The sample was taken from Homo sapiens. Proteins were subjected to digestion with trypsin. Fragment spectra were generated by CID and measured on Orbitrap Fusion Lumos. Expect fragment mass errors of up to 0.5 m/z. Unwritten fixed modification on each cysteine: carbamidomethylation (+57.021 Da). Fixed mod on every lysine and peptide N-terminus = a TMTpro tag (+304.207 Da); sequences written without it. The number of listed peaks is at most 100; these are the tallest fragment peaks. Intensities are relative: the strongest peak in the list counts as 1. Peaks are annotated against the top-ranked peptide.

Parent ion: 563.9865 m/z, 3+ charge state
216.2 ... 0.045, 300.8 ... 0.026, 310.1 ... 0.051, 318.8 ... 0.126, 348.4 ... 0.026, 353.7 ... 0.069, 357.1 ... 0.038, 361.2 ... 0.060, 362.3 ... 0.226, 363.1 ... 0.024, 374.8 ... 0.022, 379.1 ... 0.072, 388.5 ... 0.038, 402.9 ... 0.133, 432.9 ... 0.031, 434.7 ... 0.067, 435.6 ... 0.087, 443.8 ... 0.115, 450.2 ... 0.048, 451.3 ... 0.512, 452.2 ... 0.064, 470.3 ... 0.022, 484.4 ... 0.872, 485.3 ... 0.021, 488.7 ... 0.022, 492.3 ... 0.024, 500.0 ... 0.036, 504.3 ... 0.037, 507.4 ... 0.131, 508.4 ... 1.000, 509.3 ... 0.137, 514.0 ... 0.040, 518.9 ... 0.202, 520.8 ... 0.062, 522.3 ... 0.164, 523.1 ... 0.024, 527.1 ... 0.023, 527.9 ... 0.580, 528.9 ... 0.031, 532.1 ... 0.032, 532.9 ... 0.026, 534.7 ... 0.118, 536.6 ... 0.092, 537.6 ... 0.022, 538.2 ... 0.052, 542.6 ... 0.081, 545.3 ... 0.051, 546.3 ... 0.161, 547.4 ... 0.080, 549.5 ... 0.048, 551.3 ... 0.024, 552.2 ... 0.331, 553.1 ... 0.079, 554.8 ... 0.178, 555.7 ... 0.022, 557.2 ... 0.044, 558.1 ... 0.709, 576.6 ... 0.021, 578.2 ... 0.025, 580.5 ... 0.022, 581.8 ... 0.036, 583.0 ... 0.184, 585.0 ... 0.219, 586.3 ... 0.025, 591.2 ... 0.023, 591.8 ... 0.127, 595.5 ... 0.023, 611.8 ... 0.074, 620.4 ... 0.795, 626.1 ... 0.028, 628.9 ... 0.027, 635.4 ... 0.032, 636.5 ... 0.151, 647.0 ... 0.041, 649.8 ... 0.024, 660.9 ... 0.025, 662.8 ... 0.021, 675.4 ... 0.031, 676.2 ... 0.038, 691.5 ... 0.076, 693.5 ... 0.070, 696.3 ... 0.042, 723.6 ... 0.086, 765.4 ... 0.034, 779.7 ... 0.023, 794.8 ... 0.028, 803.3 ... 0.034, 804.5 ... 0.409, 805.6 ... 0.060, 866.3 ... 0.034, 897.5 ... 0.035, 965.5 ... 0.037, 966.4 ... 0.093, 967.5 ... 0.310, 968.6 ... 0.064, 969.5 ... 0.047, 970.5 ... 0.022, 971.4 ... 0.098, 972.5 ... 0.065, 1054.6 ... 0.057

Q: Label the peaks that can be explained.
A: 451.3 y(1); 508.4 y(2); 636.5 y(3); 318.8 y(3)^2; 723.6 y(4); 362.3 y(4)^2; 443.8 y(5)^2; 691.5 b(3); 804.5 b(4); 402.9 b(4)^2; 967.5 b(5); 484.4 b(5)^2; 1054.6 b(6); 527.9 b(6)^2; 591.8 b(7)^2; 620.4 b(8)^2; 518.9 b(6)-H2O^2; 583.0 b(7)-H2O^2; 558.1 p-H2O^3; 452.2 y(1) isotope; 509.3 y(2) isotope; 805.6 b(4) isotope; 968.6 b(5) isotope

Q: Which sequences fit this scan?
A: {"AEWLYSQGK": 0.99}